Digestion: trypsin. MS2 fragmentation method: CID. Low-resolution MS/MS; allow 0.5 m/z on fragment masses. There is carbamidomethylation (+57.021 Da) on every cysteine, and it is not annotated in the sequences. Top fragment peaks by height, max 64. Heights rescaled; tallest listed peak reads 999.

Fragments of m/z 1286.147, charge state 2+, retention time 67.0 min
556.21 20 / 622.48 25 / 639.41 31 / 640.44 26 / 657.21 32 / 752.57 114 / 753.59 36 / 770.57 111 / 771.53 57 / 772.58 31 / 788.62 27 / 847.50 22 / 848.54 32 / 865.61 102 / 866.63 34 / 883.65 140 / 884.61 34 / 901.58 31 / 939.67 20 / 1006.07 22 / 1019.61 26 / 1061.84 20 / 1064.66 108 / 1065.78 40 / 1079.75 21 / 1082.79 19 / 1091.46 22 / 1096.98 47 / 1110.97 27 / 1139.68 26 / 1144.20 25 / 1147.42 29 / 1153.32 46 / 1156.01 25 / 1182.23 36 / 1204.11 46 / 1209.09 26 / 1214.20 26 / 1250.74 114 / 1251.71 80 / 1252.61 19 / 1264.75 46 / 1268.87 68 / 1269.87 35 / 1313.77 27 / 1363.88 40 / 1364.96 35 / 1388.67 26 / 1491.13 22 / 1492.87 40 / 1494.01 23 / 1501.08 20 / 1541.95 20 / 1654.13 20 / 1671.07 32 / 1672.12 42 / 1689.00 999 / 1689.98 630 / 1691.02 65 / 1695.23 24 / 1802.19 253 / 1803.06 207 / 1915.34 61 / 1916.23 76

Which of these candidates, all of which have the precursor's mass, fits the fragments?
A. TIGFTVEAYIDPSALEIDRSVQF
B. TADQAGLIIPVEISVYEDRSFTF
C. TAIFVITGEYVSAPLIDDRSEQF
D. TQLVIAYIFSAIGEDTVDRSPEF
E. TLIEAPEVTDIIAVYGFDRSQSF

B fits best. Matched b and y fragment ions: 3 for A, 17 for B, 3 for C, 4 for D and 2 for E.

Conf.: 0.99
Labelled peaks: 752.57: b8-H2O+, 770.57: b8+, 771.53: b8+ isotope, 772.58: y6+, 865.61: b9-H2O+, 883.65: b9+, 901.58: y7+, 1061.84: b11-H2O+, 1064.66: y8+, 1065.78: y8+ isotope, 1079.75: b11+, 1250.74: y10+, 1251.71: y10+ isotope, 1363.88: y11+, 1364.96: y11+ isotope, 1492.87: y12+, 1494.01: y12+ isotope, 1654.13: b16-NH3+, 1689.00: y14+, 1689.98: y14+ isotope, 1802.19: y15+, 1803.06: y15+ isotope